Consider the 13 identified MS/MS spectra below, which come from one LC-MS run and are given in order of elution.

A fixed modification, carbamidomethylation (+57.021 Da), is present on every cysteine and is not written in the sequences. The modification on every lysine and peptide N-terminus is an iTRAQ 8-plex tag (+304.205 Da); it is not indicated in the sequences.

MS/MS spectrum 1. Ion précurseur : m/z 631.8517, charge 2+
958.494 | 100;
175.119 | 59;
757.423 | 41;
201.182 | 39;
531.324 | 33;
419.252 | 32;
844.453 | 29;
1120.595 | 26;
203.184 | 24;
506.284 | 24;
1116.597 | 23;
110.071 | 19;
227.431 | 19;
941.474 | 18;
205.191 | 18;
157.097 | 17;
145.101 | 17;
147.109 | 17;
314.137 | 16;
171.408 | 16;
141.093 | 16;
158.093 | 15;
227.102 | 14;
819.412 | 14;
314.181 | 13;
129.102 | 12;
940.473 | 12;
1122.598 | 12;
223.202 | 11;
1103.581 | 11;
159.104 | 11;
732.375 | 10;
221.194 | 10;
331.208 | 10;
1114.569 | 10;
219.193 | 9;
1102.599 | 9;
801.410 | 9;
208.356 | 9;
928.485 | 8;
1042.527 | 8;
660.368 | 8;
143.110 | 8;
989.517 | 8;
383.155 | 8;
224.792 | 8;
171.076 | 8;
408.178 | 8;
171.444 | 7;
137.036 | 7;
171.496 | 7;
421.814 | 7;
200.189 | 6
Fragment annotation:
158.09 y1-NH3
175.12 y1
314.14 int(SPE)
314.18 y3-NH3
331.21 y3
419.25 b1
506.28 b2
531.32 y5
660.37 y6
732.38 b4
757.42 y7
801.41 b5-H2O
819.41 b5
844.45 y8
989.52 b7
Top hit: NSPESIGVR, 99%
Modified residues: only the fixed ones
Monoisotopic mass: 1261.6933 Da
Share of listed intensity explained: 35%

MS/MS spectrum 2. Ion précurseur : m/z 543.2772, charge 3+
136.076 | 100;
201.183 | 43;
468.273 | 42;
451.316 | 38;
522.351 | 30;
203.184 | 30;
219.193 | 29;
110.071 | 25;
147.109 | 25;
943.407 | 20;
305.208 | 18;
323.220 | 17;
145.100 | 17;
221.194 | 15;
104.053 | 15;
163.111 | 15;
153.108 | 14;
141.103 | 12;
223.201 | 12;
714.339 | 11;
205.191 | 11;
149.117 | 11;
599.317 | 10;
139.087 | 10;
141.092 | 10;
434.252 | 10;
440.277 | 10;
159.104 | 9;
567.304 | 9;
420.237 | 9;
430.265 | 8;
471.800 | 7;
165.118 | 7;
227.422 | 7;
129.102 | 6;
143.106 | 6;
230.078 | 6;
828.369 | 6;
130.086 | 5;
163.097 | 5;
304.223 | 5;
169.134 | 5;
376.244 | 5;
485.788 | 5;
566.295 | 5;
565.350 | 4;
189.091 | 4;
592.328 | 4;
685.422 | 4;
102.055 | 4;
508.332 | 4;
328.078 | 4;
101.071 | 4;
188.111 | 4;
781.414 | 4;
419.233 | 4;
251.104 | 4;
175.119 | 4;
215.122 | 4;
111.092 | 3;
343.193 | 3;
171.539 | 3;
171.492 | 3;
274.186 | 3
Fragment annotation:
104.05 imm M
136.08 imm Y
440.28 a1
451.32 y1
468.27 b1
522.35 y2
599.32 b2
685.42 y3
714.34 b3
943.41 b5
Top hit: YMDNDYAK, 99%
Modified residues: only the fixed ones
Monoisotopic mass: 1626.8173 Da
Share of listed intensity explained: 36%

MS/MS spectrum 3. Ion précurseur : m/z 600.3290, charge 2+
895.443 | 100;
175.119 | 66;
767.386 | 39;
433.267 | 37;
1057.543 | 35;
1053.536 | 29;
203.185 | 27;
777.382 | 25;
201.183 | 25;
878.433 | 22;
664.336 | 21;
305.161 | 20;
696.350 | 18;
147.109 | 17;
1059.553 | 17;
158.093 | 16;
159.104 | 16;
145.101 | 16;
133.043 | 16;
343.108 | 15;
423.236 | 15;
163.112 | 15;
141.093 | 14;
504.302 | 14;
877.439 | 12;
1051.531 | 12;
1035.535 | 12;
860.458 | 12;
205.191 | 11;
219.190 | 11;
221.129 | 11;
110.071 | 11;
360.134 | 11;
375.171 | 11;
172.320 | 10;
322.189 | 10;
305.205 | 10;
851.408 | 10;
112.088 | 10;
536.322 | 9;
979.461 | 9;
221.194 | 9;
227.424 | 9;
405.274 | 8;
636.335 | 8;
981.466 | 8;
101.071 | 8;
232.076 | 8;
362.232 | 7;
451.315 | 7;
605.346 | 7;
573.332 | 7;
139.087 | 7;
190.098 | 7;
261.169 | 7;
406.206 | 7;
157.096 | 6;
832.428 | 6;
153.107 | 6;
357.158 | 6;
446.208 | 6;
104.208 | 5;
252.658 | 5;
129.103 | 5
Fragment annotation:
101.07 imm Q
112.09 imm R-NH3
133.04 imm C(cam)
158.09 y1-NH3
175.12 y1
305.16 y2-NH3
322.19 y2
357.16 int(CLT-H2O)
375.17 int(CLT)
405.27 a1
406.21 y3-NH3
423.24 y3
433.27 b1
446.21 int(ACLT)
504.30 b2
536.32 y4
636.34 a3
664.34 b3
696.35 y5
767.39 y6
860.46 b5-H2O
Top hit: QACLTFR, 99%
Modified residues: only the fixed ones
Monoisotopic mass: 1198.6435 Da
Share of listed intensity explained: 36%

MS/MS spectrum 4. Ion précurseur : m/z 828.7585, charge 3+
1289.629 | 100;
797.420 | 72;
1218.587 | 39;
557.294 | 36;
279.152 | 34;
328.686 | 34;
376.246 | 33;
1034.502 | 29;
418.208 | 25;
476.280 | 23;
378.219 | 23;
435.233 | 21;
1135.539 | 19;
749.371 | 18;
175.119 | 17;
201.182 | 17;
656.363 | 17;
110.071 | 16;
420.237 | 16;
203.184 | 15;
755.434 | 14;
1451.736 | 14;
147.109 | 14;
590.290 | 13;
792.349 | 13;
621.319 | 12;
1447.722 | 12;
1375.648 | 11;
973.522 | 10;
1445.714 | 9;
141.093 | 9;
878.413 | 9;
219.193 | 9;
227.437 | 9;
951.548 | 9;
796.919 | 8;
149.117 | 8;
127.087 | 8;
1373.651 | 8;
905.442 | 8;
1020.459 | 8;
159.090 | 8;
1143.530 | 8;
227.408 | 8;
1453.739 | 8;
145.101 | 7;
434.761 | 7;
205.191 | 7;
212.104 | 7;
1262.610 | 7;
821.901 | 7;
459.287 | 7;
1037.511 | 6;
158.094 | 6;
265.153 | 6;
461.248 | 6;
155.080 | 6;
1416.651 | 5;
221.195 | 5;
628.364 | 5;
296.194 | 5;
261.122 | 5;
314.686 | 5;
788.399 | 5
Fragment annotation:
110.07 imm H
158.09 y1-NH3
175.12 y1
279.15 b2^2+
328.69 b3^2+
378.22 b4^2+
420.24 b1
434.76 b5^2+
461.25 y4
476.28 b6-H2O^2+
557.29 b2
590.29 y5
628.36 a3
656.36 b3
755.43 b4
792.35 y7
905.44 y8
951.55 b6-H2O
1020.46 y9
1416.65 y13
Top hit: DHVVLTVGPNQDLSDETQGR, 99%
Modified residues: only the fixed ones
Monoisotopic mass: 2483.2559 Da
Share of listed intensity explained: 32%
Probable second peptide in the scan: AM(+15.99)TGVEQWPYR, 2+, precursor 829.42. Ions: y3 435.23, y5 749.37, y6 878.41, y8 1034.50

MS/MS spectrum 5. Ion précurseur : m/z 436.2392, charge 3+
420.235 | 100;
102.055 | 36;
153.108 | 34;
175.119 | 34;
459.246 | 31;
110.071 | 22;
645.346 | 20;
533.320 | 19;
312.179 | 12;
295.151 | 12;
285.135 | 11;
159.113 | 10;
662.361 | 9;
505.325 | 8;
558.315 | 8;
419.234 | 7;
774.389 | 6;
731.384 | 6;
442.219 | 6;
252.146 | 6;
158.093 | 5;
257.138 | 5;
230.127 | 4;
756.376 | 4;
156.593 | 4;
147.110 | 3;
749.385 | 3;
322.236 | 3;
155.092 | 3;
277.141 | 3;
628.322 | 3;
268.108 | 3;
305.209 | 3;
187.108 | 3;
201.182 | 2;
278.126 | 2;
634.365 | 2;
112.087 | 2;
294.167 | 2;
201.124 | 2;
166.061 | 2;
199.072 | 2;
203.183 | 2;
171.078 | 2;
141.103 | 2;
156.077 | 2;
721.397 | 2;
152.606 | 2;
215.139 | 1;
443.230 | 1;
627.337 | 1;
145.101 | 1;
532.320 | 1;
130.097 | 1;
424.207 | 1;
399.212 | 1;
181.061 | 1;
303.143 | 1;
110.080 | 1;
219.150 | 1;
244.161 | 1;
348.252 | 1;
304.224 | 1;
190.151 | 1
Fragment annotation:
102.06 imm E
110.07 imm H
112.09 imm R-NH3
156.59 y2^2+
158.09 y1-NH3
159.11 int(SV-CO)
175.12 y1
187.11 int(SV)
230.13 y3^2+
257.14 int(FH-CO)
285.14 int(FH)
294.17 y2-H2O
295.15 y2-NH3
312.18 y2
420.24 b1
442.22 y3-NH3
459.25 y3
505.33 a2
533.32 b2
558.32 y4
627.34 y5-H2O
628.32 y5-NH3
634.37 a3
645.35 y5
662.36 b3
731.38 b4-H2O
756.38 y6-H2O
774.39 y6
Top hit: DLESVFHR, 99%
Modified residues: only the fixed ones
Monoisotopic mass: 1305.6984 Da
Share of listed intensity explained: 78%

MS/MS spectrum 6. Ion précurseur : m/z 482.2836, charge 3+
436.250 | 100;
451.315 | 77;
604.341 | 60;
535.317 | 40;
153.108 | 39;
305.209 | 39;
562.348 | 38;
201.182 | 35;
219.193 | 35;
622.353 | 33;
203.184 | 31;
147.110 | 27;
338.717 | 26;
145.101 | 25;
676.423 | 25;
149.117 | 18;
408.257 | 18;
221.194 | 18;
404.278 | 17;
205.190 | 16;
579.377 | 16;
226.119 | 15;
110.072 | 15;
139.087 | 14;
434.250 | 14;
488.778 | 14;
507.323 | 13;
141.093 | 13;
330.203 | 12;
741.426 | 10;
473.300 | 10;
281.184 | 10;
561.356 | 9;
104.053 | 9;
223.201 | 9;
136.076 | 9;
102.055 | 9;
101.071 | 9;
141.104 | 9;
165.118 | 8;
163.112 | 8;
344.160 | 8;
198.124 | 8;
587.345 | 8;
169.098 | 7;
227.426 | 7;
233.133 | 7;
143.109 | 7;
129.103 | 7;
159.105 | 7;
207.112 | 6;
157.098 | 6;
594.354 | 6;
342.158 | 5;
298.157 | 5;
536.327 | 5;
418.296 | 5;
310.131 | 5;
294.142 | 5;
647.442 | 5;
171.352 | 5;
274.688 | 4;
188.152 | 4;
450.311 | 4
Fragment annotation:
101.07 imm Q
104.05 imm M
198.12 int(PQ-CO)
226.12 int(PQ)
305.21 cleaved tag
330.20 y3-NH3^2+
338.72 y3^2+
408.26 a1
436.25 b1
451.32 y1
507.32 a2
535.32 b2
562.35 y2-NH3
579.38 y2
594.35 a3
604.34 b3-H2O
622.35 b3
676.42 y3
Top hit: MVSFPQK, 95%
Modified residues: only the fixed ones
Monoisotopic mass: 1443.8369 Da
Share of listed intensity explained: 50%

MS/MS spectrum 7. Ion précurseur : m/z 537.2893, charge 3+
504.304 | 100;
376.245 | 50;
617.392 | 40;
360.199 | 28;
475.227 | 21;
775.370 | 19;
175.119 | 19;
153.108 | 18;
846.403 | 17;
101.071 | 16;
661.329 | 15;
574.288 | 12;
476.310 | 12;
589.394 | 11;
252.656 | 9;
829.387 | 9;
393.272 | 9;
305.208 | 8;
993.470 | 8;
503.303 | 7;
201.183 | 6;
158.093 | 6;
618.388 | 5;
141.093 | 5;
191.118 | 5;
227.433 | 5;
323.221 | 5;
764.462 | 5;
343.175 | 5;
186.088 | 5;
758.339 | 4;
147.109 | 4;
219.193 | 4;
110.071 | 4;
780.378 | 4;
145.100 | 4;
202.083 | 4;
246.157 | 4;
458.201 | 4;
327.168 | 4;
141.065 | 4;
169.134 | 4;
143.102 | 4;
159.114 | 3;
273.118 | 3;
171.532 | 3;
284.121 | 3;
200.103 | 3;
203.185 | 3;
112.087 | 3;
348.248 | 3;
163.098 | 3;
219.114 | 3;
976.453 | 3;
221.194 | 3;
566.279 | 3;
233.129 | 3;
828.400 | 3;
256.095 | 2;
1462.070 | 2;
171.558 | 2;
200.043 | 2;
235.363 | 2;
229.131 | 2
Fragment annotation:
101.07 imm Q
112.09 imm R-NH3
158.09 y1-NH3
175.12 y1
186.09 int(AN)
191.12 int(FA-CO)
202.08 int(NS)
219.11 int(FA)
229.13 y2-NH3
246.16 y2
273.12 int(ANS)
343.18 y3-NH3
360.20 y3
376.25 b1
458.20 y4-NH3
475.23 y4
476.31 a2
504.30 b2
574.29 y5
589.39 a3
617.39 b3
661.33 y6
758.34 y7-NH3
764.46 b4
775.37 y7
828.40 y8-H2O
829.39 y8-NH3
846.40 y8
976.45 y9-NH3
993.47 y9
Top hit: AQIFANSVDNAR, 99%
Modified residues: only the fixed ones
Monoisotopic mass: 1608.8527 Da
Share of listed intensity explained: 74%

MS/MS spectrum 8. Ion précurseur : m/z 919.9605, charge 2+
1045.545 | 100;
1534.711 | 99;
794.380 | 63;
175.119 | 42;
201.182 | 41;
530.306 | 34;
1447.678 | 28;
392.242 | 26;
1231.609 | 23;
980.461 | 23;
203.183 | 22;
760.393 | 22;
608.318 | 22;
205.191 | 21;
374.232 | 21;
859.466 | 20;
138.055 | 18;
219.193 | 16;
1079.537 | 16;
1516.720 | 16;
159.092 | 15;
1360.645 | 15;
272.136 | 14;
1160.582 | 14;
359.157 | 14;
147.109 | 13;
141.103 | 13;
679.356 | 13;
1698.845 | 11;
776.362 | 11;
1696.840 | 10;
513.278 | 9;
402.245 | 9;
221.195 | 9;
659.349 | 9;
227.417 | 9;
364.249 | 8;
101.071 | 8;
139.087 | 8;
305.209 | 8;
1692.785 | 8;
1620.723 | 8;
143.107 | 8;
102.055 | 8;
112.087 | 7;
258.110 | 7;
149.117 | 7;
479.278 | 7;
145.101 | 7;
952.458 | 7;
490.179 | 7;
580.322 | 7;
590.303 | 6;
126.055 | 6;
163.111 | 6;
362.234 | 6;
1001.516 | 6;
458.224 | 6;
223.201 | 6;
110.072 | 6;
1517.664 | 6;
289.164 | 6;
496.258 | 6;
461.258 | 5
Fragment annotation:
101.07 imm Q
102.06 imm E
112.09 imm R-NH3
159.09 imm W
175.12 y1
258.11 int(EQ)
272.14 y2-NH3
289.16 y2
359.16 int(TEQ)
364.25 a1
392.24 b1
402.25 y3
458.22 int(VTEQ)
461.26 b2-H2O
479.28 b2
513.28 y4-NH3
530.31 y4
580.32 a3
590.30 b3-H2O
608.32 b3
659.35 y5
679.36 b4
760.39 y6
776.36 b5-H2O
794.38 b5
859.47 y7
980.46 b6
1045.55 y8
1079.54 b7
1160.58 y9
1231.61 y10
1360.65 y11
1447.68 y12
Top hit: SSEADWVTEQLNR, 99%
Modified residues: only the fixed ones
Monoisotopic mass: 1837.9113 Da
Share of listed intensity explained: 59%

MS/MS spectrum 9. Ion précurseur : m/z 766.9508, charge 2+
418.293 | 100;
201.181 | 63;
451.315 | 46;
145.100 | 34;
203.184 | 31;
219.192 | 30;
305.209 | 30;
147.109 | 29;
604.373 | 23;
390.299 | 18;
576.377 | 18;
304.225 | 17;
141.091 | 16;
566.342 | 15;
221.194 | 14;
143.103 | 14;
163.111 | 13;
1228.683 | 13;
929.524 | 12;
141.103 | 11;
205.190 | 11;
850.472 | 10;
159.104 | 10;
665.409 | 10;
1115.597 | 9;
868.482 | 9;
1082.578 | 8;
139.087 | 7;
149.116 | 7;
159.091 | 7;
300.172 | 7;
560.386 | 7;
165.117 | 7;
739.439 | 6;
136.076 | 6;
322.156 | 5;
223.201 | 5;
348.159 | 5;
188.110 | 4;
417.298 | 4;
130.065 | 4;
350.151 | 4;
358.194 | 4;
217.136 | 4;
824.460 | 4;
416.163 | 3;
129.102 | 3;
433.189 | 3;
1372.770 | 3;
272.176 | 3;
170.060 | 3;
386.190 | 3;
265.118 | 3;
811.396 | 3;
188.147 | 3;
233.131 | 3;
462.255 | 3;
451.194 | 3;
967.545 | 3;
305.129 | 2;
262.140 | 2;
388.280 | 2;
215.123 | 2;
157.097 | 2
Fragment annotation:
136.08 imm Y
159.09 imm W
305.21 cleaved tag
390.30 a1
418.29 b1
451.19 int(WYT)
451.32 y1
566.34 y2
576.38 a2
604.37 b2
665.41 y3
739.44 a3
850.47 b4-H2O
868.48 b4
929.52 y5
967.55 b5
1082.58 b6
1115.60 y6
Top hit: LWYTVDK, 95%
Modified residues: only the fixed ones
Monoisotopic mass: 1531.8860 Da
Share of listed intensity explained: 44%

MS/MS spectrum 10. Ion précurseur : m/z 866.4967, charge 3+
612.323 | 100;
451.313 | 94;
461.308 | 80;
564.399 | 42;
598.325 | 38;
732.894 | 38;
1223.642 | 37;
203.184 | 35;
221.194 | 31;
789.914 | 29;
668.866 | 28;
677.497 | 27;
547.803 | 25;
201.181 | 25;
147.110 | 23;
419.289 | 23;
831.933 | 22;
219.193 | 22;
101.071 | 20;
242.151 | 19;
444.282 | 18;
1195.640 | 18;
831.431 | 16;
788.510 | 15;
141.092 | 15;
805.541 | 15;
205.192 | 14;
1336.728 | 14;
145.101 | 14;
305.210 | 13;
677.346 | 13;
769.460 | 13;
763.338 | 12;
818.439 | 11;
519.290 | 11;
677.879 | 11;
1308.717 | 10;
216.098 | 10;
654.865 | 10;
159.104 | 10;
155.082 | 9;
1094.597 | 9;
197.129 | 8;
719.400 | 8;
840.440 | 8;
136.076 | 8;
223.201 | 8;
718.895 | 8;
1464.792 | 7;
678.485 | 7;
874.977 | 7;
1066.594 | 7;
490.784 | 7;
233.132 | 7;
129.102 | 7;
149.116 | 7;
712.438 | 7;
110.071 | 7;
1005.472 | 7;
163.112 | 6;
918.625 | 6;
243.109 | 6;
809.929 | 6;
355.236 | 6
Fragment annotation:
101.07 imm Q
155.08 int(PG)
216.10 int(NT)
242.15 int(LQ)
243.11 int(QN)
305.21 cleaved tag
451.31 y1
461.31 b1
490.78 b8^2+
519.29 b9^2+
547.80 b10^2+
564.40 y2
612.32 b11^2+
668.87 b12^2+
712.44 b4
732.89 b13^2+
769.46 b5
788.51 y4-NH3
789.91 b14^2+
805.54 y4
831.43 b15-H2O^2+
831.93 b15-NH3^2+
840.44 b15^2+
918.63 y5
1094.60 b10
1195.64 a11
1223.64 b11
1336.73 b12
1464.79 b13
Top hit: RPPGGPGGGGELQNTLQLIK, 99%
Modified residues: only the fixed ones
Monoisotopic mass: 2596.4910 Da
Share of listed intensity explained: 60%

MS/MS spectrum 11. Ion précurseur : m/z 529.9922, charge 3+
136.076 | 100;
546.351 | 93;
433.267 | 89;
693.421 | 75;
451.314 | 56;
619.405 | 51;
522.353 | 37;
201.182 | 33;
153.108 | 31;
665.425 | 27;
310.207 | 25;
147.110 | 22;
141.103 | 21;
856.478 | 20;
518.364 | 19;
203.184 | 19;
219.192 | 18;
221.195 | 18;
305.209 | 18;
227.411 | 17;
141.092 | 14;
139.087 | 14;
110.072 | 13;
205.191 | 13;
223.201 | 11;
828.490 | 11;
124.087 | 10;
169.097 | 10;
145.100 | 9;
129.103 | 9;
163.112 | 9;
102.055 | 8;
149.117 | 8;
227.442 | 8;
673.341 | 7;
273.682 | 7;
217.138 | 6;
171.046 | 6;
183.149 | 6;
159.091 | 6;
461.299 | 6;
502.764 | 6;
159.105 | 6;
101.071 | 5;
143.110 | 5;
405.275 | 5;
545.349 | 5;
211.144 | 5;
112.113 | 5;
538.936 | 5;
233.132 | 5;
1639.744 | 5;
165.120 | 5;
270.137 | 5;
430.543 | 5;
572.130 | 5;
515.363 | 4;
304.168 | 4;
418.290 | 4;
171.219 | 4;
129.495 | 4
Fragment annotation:
101.07 imm Q
136.08 imm Y
141.10 int(PA-CO)
169.10 int(PA)
183.15 int(LP-CO)
211.14 int(LP)
305.21 cleaved tag
310.21 y3^2+
405.28 a1
433.27 b1
451.31 y1
518.36 a2
522.35 y2
546.35 b2
619.41 y3
665.43 a3
693.42 b3
828.49 a4
856.48 b4
Top hit: QLFYLPAK, 99%
Modified residues: only the fixed ones
Monoisotopic mass: 1586.9646 Da
Share of listed intensity explained: 63%

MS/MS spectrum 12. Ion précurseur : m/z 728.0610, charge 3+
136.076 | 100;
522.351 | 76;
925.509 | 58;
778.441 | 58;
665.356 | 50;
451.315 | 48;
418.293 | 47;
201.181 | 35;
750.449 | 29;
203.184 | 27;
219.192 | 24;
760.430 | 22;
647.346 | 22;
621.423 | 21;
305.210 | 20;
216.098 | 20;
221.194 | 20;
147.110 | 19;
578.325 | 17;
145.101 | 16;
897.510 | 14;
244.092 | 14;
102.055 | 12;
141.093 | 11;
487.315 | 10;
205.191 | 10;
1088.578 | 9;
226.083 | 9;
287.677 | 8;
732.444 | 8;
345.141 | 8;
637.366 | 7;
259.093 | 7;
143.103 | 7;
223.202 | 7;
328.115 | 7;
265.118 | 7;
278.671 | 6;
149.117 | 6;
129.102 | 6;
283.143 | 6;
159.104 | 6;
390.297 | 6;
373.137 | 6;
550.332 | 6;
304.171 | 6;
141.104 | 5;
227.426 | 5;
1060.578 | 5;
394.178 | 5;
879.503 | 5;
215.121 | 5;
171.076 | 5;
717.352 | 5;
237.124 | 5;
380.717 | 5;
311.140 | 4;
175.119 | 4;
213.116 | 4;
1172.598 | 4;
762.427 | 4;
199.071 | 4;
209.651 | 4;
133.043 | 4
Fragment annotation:
102.06 imm E
133.04 imm C(cam)
136.08 imm Y
216.10 int(TN)
226.08 int(NE-H2O)
237.12 int(YT-CO)
244.09 int(NE)
259.09 int(EE)
265.12 int(YT)
283.14 int(FY-CO)
305.21 cleaved tag
311.14 int(FY)
345.14 int(TNE)
390.30 a1
418.29 b1
451.32 y1
522.35 y2
550.33 a2
578.33 b2
621.42 y3
637.37 a3
647.35 b3-H2O
665.36 b3
732.44 y4-H2O
750.45 a4
760.43 b4-H2O
778.44 b4
879.50 y5
897.51 a5
925.51 b5
1060.58 a6
1088.58 b6
Top hit: LCSLFYTNEEVAK, 99%
Modified residues: only the fixed ones
Monoisotopic mass: 2181.1601 Da
Share of listed intensity explained: 71%

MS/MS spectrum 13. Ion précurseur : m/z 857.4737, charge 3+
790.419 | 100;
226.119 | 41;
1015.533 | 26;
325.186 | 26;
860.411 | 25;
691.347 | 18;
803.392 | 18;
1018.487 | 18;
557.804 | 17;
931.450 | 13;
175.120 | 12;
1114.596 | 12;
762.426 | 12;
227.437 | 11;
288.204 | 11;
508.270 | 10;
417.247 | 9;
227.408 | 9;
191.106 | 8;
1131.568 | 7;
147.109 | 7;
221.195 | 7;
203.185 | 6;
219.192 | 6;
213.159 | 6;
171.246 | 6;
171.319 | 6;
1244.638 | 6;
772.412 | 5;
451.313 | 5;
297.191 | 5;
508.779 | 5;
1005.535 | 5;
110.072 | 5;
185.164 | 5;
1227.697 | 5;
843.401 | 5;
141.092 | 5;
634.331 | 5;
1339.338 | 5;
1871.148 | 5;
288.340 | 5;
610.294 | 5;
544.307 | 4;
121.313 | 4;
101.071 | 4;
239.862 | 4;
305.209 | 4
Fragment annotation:
101.07 imm Q
175.12 y1
185.16 int(VL-CO)
213.16 int(VL)
226.12 int(PQ)
288.20 y2
325.19 int(VPQ)
417.25 y3
634.33 b3
691.35 b4
762.43 a5
772.41 b5-H2O
790.42 b5
803.39 y7
843.40 y8-NH3
860.41 y8
931.45 y9
1015.53 b7
1018.49 y10
1114.60 b8
1131.57 y11
1227.70 b9
1244.64 y12
Top hit: AEEGVPQVLVLISAGPSSDEIR, 99%
Modified residues: only the fixed ones
Monoisotopic mass: 2569.3906 Da
Share of listed intensity explained: 71%

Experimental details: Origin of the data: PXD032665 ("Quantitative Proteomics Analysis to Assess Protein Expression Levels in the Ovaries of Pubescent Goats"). The specimen is from Capra hircus. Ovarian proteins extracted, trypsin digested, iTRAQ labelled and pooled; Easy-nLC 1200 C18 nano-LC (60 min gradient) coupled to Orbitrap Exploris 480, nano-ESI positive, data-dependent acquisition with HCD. The sample: strain: Anhui white goat; material: ovary; itraq mix: prepubertal and pubertal ovaries. Proteins were proteolysed with trypsin.